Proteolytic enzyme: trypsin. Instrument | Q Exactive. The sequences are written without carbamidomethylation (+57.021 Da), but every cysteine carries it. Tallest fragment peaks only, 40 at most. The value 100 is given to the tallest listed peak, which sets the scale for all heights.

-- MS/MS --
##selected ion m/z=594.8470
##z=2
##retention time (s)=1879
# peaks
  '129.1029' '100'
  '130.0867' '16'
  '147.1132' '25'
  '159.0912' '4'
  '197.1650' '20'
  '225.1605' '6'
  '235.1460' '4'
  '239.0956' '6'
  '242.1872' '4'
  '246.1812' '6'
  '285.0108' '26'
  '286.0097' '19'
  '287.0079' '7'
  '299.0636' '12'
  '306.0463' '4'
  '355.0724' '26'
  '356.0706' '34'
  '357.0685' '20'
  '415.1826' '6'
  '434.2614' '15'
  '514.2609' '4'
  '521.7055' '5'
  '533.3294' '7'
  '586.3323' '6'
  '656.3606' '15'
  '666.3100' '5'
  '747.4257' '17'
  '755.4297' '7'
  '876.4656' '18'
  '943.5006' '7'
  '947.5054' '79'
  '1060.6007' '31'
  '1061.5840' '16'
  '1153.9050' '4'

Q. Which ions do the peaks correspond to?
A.
147.1132 → y1
246.1812 → y2
434.2614 → y4
533.3294 → y5
747.4257 → y7
876.4656 → y8
947.5054 → y9
242.1872 → b2
656.3606 → b6
755.4297 → b7
129.1029 → y1-H2O
130.0867 → y1-NH3
225.1605 → b2-NH3
586.3323 → precursor-NH3 2+
415.1826 → int. AEDV

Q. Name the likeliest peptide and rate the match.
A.
1. KLAEDVVSTVK: 0.99

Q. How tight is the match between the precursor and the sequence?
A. The calculated m/z is 594.8454, so the error is +2.8 ppm.